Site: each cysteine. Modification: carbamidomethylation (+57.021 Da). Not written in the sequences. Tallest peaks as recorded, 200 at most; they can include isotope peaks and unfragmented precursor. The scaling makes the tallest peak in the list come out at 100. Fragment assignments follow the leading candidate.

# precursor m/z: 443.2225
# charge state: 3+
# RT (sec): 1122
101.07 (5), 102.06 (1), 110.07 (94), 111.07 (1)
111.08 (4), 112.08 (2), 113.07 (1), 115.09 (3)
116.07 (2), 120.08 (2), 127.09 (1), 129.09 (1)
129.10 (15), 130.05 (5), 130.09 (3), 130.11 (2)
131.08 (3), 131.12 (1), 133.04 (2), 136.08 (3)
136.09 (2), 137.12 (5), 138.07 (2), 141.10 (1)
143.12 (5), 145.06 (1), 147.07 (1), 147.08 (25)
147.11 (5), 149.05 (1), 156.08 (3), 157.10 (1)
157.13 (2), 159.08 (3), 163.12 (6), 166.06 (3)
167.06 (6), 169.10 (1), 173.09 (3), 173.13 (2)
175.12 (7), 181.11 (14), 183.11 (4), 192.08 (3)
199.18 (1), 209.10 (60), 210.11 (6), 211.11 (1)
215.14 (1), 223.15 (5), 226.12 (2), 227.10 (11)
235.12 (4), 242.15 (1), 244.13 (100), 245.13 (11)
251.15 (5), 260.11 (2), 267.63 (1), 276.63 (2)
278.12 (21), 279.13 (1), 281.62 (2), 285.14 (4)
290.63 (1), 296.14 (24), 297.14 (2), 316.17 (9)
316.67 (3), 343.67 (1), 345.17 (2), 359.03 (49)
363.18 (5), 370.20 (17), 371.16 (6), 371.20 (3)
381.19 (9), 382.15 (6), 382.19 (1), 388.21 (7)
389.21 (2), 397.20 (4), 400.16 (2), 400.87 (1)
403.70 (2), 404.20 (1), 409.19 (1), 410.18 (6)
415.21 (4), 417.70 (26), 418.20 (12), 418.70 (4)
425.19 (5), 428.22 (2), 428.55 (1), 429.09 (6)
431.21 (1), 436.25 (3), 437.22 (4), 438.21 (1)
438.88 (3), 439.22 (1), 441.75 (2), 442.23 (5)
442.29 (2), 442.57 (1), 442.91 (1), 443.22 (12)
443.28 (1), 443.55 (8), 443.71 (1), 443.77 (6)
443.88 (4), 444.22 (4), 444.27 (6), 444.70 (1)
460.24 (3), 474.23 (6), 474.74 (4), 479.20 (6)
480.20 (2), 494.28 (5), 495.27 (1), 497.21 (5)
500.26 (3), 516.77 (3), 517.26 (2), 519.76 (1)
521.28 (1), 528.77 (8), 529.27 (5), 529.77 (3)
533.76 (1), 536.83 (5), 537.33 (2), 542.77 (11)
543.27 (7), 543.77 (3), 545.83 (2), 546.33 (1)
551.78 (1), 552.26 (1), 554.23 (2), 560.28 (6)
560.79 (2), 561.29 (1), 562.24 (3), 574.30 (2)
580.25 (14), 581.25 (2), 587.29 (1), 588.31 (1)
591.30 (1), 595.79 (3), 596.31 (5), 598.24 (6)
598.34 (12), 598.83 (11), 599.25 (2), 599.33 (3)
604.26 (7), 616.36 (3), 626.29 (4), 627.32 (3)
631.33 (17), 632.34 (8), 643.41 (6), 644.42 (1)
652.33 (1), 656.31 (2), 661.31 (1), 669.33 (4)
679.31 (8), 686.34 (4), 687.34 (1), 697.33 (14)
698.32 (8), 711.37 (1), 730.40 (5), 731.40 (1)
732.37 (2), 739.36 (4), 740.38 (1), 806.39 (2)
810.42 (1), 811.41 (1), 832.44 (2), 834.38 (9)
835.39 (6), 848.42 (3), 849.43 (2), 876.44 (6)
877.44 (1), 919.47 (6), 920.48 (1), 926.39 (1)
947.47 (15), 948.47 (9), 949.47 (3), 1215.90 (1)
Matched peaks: y1 (147.08), y2 (244.13), y3 (381.19), y4 (494.28), y5 (631.33), y5^2+ (316.17), y6 (730.40), y10^2+ (516.77), y11^2+ (560.28), y12^2+ (595.79), b2 (209.10), b3 (296.14), b5 (410.18), b6 (497.21), b8 (697.33), b9 (834.38), b9^2+ (417.70), b10 (947.47), b10^2+ (474.23), b11^2+ (542.77), y1-NH3 (130.05), y2-H2O (226.12), y2-NH3 (227.10), y3-H2O (363.18), y12-NH3^2+ (587.29), b3-H2O (278.12), b6-H2O (479.20), b7-H2O (580.25), b7-H2O^2+ (290.63), b8-H2O (679.31), b11-H2O^2+ (533.76), a2 (181.11), a8 (669.33), a9 (806.39), a10 (919.47), prec-H2O^3+ (437.22), int. AS-CO (131.08), int. SG (145.06), int. AS (159.08), int. HI-CO (223.15), int. HP (235.12), int. HI (251.15), int. HIH (388.21), immonium Q (101.07), immonium H (110.07), immonium H M+1 (111.08), b2 M+1 (210.11), b2 M+2 (211.11), y2 M+1 (245.13), b3-H2O M+1 (279.13), b3 M+1 (297.14), y5^2+ M+1 (316.67), y3 M+1 (382.19), int. HIH M+1 (389.21), b9^2+ M+1 (418.20), b9^2+ M+2 (418.70), b6-H2O M+1 (480.20), y10^2+ M+1 (517.26), b11^2+ M+1 (543.27), b11^2+ M+2 (543.77), b7-H2O M+1 (581.25), y5 M+1 (632.34), b8 M+1 (698.32), y6 M+1 (731.40), b9 M+1 (835.39), a10 M+1 (920.48), b10 M+1 (948.47)
Call: HASGGSTVHIHPQ (99%)
Modified residues: none
Molecular formula: C56H86N20O18
Theoretical neutral mass: 1326.6429 Da
Cleavages seen: 11 of 12
Source protein: E3 ubiquitin-protein ligase HUWE1 (HUWE1, Q7Z6Z7)
Position in protein: 3315-3327
Protein's organism: Homo sapiens
Residues the ladder does not order: none

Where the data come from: The sample material stems from Homo sapiens. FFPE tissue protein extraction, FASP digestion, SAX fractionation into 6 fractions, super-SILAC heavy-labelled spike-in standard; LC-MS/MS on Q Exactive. The method of fragmentation was HCD.